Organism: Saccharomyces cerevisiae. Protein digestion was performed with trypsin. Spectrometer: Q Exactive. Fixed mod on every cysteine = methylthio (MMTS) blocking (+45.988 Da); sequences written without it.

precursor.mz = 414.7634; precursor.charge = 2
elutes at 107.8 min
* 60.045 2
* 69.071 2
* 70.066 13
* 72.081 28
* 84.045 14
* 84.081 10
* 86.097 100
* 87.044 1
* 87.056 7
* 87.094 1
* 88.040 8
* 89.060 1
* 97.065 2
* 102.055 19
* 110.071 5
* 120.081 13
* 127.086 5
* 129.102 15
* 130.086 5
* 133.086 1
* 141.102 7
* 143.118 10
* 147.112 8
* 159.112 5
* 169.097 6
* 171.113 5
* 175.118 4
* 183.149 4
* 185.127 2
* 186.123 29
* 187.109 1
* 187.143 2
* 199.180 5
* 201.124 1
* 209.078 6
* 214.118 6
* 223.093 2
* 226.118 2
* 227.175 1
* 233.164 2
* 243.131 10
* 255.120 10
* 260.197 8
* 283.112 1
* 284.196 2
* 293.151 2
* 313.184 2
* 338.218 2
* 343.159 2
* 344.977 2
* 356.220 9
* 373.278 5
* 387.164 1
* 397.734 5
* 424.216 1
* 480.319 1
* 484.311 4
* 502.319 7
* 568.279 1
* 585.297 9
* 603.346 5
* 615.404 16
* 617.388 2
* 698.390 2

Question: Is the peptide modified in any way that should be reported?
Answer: No, none.

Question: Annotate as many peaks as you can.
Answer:
mz,ion
72.081,imm(V)
84.045,imm(E-H2O)
84.081,imm(K-NH3)
86.097,imm(L/I)
87.056,a1
102.055,imm(E)
129.102,y1-H2O
130.086,y1-NH3
147.112,y1
186.123,a2
199.180,int IL-CO
214.118,b2
227.175,int IL
243.131,int LE
260.197,y2
373.278,y3
484.311,y4-H2O
502.319,y4
615.404,y5

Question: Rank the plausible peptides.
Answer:
- NVLEILK	98%

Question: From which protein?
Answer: Inner nuclear membrane protein HEH2 (HEH2, Q03281), residues 490 to 496.

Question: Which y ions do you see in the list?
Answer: y1, y2, y3, y4 and y5.